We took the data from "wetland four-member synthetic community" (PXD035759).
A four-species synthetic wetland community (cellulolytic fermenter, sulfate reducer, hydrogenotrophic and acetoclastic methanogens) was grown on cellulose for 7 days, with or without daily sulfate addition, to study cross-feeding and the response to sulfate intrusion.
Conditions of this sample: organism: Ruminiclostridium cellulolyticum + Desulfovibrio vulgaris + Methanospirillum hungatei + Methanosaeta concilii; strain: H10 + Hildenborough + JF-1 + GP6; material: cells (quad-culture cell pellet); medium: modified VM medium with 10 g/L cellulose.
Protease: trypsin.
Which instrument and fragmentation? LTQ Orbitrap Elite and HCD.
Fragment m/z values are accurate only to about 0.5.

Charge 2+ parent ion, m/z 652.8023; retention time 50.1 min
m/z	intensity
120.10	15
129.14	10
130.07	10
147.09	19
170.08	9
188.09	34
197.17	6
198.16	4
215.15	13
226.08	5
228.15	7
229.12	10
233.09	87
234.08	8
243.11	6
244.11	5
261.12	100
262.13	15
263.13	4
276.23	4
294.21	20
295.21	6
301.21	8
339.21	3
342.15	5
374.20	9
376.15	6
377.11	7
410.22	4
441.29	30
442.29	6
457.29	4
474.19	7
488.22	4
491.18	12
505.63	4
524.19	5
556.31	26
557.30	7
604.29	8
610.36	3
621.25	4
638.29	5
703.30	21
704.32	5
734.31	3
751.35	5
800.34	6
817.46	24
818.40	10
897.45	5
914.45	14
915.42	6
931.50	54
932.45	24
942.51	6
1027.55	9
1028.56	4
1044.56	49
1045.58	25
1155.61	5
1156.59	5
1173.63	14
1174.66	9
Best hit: MEINNFDFFK
Reliability: high, 99%
Formula: C61H85N13O17S
Calculated mass: 1303.5907 Da
Mass error: -0.5 ppm
Bond coverage: 9 of 9
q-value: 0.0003
Protein match: GHMP kinase N-terminal domain-containing protein (Ccel_1041, B8I9E3)
Position in protein: 1-10
Species: Ruminiclostridium cellulolyticum
Residues the ladder does not order: none
Assigned peaks:
immonium F	120.10
y1-H2O	129.14
y1-NH3	130.07
y1	147.09
a2	233.09
b2-H2O	243.11
b2	261.12
y2-H2O	276.23
y2	294.21
b3	374.20
y3	441.29
y3+i	442.29
b4	488.22
y4	556.31
y4+i	557.30
y5	703.30
y5+i	704.32
y6-NH3	800.34
y6	817.46
y6+i	818.40
y7-NH3	914.45
y7-NH3+i	915.42
y7	931.50
y7+i	932.45
y8-NH3	1027.55
y8-NH3+i	1028.56
y8	1044.56
y8+i	1045.58
y9-H2O	1155.61
y9	1173.63
y9+i	1174.66